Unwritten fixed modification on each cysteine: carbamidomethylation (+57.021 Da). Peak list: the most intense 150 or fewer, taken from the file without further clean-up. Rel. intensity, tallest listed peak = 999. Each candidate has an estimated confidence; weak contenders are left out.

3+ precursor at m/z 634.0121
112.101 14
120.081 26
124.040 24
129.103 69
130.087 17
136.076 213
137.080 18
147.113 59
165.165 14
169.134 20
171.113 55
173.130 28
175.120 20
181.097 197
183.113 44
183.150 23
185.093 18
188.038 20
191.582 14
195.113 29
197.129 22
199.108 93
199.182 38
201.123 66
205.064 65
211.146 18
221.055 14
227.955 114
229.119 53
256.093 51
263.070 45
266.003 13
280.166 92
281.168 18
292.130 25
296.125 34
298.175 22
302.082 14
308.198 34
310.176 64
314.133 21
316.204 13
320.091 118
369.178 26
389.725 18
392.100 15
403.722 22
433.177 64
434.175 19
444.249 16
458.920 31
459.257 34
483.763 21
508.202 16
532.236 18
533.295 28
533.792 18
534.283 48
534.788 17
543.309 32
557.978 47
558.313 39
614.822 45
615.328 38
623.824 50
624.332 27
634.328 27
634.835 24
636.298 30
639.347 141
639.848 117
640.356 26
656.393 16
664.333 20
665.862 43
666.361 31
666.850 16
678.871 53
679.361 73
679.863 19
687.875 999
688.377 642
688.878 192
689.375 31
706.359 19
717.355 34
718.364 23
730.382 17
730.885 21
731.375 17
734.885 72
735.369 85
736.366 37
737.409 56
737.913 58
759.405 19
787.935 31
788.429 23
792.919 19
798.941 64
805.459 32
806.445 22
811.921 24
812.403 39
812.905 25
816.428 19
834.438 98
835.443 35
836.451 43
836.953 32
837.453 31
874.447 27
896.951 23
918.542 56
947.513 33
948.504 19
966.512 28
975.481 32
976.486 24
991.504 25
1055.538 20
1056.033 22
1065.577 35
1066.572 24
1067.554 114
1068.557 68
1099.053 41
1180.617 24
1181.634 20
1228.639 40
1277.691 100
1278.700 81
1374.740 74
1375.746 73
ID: LDPTVPPLPFREEVYK (very strong)
Elemental formula: C90H138N20O25
Monoisotopic mass: 1899.0142 Da
Backbone bonds with an ion: 8 of 15
From protein: Fatty-acid amide hydrolase 1 (Faah, A0AAX6QH07)
Species: Heterocephalus glaber
Ions assigned: 120.081 imm F | 129.103 y1-H2O+ | 130.087 y1-NH3+ | 136.076 imm Y | 137.080 imm Y M+1 | 147.113 y1+ | 169.134 internal-VP-CO | 171.113 internal-PT-CO | 181.097 internal-PT-H2O | 183.150 internal-PL-CO | 195.113 internal-PP | 197.129 internal-VP | 199.108 internal-PT | 201.123 a2+ | 211.146 internal-PL | 229.119 b2+ | 296.125 internal-DPT-H2O | 298.175 a3+ | 308.198 internal-PPL | 310.176 y2+ | 314.133 internal-DPT | 534.283 y8++ | 534.788 y8++ M+1 | 557.978 y14+++ | 558.313 y14+++ M+1 | 639.347 y10++ | 639.848 y10++ M+1 | 678.871 y11-H2O++ | 679.361 y11-NH3++ | 679.863 y11-NH3++ M+1 | 687.875 y11++ | 688.377 y11++ M+1 | 688.878 y11++ M+2 | 689.375 y11++ M+3 | 737.409 y12++ | 737.913 y12++ M+1 | 787.935 y13++ | 836.451 y14++ | 836.953 y14++ M+1 | 837.453 y14++ M+2 | 1067.554 y8+ | 1068.557 y8+ M+1 | 1277.691 y10+ | 1278.700 y10+ M+1 | 1374.740 y11+ | 1375.746 y11+ M+1

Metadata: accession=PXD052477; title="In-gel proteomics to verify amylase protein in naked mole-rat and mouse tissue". Species listed for the study: Mus musculus and Heterocephalus glaber. Cleaved with trypsin. Instrument: Orbitrap Exploris 480 (fragmentation by HCD).